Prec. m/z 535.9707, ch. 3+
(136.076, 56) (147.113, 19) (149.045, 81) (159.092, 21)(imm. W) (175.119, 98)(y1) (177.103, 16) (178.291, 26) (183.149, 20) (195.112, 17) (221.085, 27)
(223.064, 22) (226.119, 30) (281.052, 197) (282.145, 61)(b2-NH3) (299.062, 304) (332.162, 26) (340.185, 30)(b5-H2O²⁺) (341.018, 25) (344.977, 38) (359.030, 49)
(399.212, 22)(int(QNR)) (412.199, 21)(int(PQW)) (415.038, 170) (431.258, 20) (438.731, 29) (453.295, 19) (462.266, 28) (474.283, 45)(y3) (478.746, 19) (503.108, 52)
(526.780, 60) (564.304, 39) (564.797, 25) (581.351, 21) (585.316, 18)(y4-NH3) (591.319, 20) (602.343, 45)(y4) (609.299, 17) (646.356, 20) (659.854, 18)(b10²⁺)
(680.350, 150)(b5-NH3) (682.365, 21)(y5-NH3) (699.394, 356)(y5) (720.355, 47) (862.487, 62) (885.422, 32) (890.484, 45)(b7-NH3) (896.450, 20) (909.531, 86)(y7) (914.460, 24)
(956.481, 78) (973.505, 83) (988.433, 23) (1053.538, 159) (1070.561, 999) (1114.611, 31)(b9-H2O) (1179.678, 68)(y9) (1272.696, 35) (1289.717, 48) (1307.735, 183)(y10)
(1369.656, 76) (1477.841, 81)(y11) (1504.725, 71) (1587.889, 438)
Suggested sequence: QK[Acetyl]QNRPIPQWIR
Estimated confidence: 0.75
Runners-up: [Acetyl]-QKQNRPIPQWIR (prob. 0.10)
The peaks do not settle the modification site.

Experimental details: The study covers Homo sapiens and Mus musculus. Sample conditions: material: testis lysate; treatment: anti-WSB2 pull-down. The proteins had been digested by trypsin. The data come from Orbitrap Fusion Lumos. Processing: isotope clusters collapsed and converted to charge 1; other peaks left as measured.